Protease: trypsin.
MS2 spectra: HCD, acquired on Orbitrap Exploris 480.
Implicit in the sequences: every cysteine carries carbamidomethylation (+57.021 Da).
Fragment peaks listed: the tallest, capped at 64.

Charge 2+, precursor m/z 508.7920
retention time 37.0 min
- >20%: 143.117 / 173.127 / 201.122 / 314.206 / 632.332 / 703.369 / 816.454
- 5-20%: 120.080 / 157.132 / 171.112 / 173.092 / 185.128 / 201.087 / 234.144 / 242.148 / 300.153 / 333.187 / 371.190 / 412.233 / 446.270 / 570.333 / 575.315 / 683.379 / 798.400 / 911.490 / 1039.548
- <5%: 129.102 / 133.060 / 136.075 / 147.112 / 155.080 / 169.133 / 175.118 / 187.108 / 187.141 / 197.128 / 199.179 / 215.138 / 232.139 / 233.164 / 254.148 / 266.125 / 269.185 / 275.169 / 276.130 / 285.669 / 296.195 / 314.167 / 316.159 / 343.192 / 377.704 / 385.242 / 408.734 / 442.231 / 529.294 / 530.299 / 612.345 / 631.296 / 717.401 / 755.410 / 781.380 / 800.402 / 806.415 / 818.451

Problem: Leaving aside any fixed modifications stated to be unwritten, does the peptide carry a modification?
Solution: No, none to report.

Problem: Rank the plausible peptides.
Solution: SLLAGELTGR (99%)

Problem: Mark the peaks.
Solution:
internal LA-CO 157.132
a2+ 173.127
y1+ 175.118
internal LA 185.128
internal LT-CO 187.141
internal LT-H2O 197.128
b2+ 201.122
internal LT 215.138
y2+ 232.139
internal LAG 242.148
b3-H2O+ 296.195
internal GEL 300.153
b3+ 314.206
y3-NH3+ 316.159
y3+ 333.187
internal LAGE 371.190
b4+ 385.242
y8++ 408.734
y4+ 446.270
y5+ 575.315
y6+ 632.332
y7+ 703.369
y8+ 816.454

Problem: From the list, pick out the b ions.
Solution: b2, b3 and b4.